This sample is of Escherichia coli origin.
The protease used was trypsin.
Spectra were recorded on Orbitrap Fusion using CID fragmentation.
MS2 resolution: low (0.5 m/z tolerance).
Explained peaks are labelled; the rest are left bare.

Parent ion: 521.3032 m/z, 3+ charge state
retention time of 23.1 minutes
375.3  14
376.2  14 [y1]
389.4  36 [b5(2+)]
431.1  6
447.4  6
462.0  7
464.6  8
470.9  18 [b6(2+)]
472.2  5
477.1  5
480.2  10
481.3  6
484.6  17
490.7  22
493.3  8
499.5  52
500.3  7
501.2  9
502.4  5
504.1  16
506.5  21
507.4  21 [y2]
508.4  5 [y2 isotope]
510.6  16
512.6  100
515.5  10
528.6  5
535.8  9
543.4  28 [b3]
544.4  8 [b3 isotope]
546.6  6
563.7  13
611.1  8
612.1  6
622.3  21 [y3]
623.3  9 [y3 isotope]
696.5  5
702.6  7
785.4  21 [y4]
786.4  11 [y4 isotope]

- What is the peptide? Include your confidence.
  [TMT6plex]-LTVPHYDMK[TMT6plex] [0.99]

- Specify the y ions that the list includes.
  y1, y2, y3 and y4.